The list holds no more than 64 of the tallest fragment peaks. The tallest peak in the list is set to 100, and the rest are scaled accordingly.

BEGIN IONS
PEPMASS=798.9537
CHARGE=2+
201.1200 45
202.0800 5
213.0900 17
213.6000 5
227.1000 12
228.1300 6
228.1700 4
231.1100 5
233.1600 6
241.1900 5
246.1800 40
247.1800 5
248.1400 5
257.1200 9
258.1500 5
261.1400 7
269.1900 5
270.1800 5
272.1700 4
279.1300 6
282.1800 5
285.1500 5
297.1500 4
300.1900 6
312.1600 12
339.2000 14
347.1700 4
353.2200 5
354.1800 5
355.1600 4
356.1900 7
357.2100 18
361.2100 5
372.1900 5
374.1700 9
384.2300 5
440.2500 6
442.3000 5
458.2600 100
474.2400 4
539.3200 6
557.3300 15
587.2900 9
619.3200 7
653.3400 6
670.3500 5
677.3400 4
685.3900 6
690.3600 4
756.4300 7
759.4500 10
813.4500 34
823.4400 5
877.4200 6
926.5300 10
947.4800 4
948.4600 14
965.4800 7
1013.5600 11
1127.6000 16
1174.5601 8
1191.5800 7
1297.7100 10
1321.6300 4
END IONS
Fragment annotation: 246.1800 -> y(2); 361.2100 -> y(3); 458.2600 -> y(4); 557.3300 -> y(5); 685.3900 -> y(6); 756.4300 -> y(7); 813.4500 -> y(8); 926.5300 -> y(9); 1013.5600 -> y(10); 1127.6000 -> y(11); 1297.7100 -> y(13); 201.1200 -> b(2); 300.1900 -> b(3); 357.2100 -> b(4); 228.1700 -> y(2)-H2O; 440.2500 -> y(4)-H2O; 539.3200 -> y(5)-H2O; 282.1800 -> b(3)-H2O; 339.2000 -> b(4)-H2O; 202.0800 -> int. NS; 270.1800 -> int. IVG; 356.1900 -> int. GAQV; 372.1900 -> int. GLNS
Rank 1: SIVGLNSLGAQVPDVK
Confidence: near certain, 99%
Runners-up: n/a
Calculated mass: 1595.8883 Da
Share of listed intensity explained: 59%
Bond coverage: 13 of 15
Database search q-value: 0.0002
Taxon: Rattus norvegicus
Cleavage: one end was not made by the enzyme

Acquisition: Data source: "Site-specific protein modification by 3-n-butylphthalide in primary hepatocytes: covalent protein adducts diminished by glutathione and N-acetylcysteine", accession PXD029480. Sampled organism(s): Rattus norvegicus. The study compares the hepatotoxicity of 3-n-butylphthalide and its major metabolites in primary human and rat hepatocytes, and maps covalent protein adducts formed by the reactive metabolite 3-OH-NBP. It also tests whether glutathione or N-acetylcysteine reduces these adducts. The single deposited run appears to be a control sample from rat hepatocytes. Proteins were subjected to digestion with trypsin. The mass spectrometer used for acquisition was Q Exactive HF-X.